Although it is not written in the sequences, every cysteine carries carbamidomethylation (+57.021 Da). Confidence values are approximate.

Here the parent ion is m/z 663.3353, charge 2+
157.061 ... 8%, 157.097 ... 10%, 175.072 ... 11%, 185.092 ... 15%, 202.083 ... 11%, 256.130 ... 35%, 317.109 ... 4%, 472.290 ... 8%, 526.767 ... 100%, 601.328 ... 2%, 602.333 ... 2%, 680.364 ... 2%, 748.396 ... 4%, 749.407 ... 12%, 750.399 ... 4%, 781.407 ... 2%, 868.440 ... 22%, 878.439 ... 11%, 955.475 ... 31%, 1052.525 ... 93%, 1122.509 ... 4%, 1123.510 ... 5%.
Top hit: SSVPSSTSFEGLK (confidence 99%)
Elemental formula: C57H92N14O22
Theoretical neutral mass: 1324.6511 Da
Precursor mass error: +3.8 ppm
Explained intensity: 83%
Bond coverage: 6 of 12
Protein: Phosphoglucosamine mutase (glmM, Q88DV3)
Location: 163-175
Taxon: Pseudomonas putida
Fragment ions:
157.061 ... 8% (b2-H2O), 157.097 ... 10% (int(PS-CO)), 175.072 ... 11% (b2), 185.092 ... 15% (int(PS)), 202.083 ... 11% (n/a), 256.130 ... 35% (b3-H2O), 317.109 ... 4% (n/a), 472.290 ... 8% (n/a), 526.767 ... 100% (y10 2+), 601.328 ... 2% (n/a), 602.333 ... 2% (n/a), 680.364 ... 2% (y6), 748.396 ... 4% (n/a), 749.407 ... 12% (n/a), 750.399 ... 4% (n/a), 781.407 ... 2% (y7), 868.440 ... 22% (y8), 878.439 ... 11% (n/a), 955.475 ... 31% (y9), 1052.525 ... 93% (y10), 1122.509 ... 4% (n/a), 1123.510 ... 5% (n/a).
Looks chimeric with: SNDEEFESPLR [z=2] - b2 202.083, b3 317.109, y4 472.290, y5 601.328, y6 748.396

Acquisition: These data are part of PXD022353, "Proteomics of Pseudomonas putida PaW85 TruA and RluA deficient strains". The material is from Pseudomonas putida KT2440. The sample: strain: PaW85 (KT2440 isogenic); material: whole cells; genotype: truA deletion; medium: M9 glucose + casamino acids; time: mid-log phase. Proteins were proteolysed with trypsin. The instrument used was LTQ Orbitrap XL.